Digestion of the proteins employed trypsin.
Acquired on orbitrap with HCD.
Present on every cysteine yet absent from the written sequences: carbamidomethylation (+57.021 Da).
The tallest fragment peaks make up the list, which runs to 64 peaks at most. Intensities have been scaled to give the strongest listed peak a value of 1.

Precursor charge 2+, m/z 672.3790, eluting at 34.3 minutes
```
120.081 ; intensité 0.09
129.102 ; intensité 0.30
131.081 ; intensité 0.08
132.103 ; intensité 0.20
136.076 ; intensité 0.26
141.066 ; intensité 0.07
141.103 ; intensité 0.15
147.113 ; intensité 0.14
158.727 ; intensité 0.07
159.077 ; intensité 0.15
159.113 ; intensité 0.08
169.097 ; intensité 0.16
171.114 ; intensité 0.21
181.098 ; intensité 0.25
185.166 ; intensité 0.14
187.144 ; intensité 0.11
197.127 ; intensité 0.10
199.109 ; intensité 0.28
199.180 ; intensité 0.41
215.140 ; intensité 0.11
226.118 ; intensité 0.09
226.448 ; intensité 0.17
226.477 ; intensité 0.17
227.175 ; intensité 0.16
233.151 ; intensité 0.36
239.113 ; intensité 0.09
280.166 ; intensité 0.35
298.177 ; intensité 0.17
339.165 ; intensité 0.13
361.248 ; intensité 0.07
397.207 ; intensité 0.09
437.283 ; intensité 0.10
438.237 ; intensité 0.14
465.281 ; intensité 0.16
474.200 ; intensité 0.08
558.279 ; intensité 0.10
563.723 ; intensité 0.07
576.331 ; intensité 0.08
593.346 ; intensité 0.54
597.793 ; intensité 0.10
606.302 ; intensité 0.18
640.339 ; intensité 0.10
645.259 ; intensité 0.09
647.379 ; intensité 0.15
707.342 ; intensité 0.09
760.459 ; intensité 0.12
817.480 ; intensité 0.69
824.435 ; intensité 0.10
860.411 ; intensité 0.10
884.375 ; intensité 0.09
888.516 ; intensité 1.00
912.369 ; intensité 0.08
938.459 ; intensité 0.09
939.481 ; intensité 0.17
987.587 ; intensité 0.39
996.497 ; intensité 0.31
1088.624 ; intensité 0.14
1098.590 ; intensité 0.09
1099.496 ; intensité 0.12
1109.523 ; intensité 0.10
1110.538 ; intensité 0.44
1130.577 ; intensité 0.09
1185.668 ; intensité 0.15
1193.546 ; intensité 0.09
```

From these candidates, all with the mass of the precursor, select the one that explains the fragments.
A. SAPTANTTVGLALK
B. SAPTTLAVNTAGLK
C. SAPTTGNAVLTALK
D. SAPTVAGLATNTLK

Answer: D

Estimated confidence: high
Fragment ions: 147.113 = y1, 361.248 = y3, 576.331 = y5, 647.379 = y6, 760.459 = y7, 817.480 = y8, 888.516 = y9, 987.587 = y10, 1088.624 = y11, 593.346 = y12²⁺, 159.077 = b2, 129.102 = y1-H2O, 141.066 = b2-H2O, 339.165 = b4-H2O, 438.237 = b5-H2O, 131.081 = a2, 280.166 = int. PTV-H2O, 298.177 = int. PTV